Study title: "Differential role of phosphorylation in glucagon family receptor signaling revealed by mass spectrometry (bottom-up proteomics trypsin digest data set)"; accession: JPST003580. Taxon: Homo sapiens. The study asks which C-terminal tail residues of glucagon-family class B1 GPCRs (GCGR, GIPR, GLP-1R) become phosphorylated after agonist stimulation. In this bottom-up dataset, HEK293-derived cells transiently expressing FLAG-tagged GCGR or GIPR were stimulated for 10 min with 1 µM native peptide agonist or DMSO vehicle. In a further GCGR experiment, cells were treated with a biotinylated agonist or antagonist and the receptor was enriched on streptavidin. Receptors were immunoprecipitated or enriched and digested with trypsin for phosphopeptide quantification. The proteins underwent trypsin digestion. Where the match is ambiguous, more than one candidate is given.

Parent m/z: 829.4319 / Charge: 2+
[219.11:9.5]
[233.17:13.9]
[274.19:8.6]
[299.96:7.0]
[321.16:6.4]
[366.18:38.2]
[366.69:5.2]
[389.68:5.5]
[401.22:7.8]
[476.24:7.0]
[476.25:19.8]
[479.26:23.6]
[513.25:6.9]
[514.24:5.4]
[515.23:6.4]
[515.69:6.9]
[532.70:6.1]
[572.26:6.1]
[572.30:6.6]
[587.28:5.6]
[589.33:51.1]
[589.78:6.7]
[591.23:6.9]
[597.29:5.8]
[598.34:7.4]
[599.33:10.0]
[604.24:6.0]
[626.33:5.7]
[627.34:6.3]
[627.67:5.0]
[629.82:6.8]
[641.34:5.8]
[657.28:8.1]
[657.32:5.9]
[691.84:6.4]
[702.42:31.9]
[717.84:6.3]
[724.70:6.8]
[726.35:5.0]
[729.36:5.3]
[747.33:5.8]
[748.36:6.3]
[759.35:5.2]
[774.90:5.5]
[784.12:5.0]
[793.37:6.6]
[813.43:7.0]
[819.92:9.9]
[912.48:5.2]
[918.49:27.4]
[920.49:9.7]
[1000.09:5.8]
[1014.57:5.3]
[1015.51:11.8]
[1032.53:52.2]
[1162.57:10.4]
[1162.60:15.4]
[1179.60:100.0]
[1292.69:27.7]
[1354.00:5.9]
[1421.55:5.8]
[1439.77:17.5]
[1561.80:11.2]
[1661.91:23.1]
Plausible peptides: {"FAFLFNSELLSDVR": "99%"}
Modifications: none
Molecular formula: C78H116N18O22
Theoretical neutral mass: 1656.8512 Da
Matched intensity: 57%
Cleavages seen: 9 of 13
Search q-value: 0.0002
Taxon: Homo sapiens
Precursor neutral mass: 1656.849 Da
Stretches of unproven order: F1-A2, S7-E8, S11-D12, V13-R14
Peak labels:
274.19	y2
476.25	y4
589.33	y5
702.42	y6
918.49	y8
1032.53	y9
1179.60	y10
1292.69	y11
1439.77	y12
219.11	b2
366.18	b3
479.26	b4
626.33	b5
572.30	y5-NH3
1015.51	y9-NH3
1162.57	y10-NH3
598.34	a5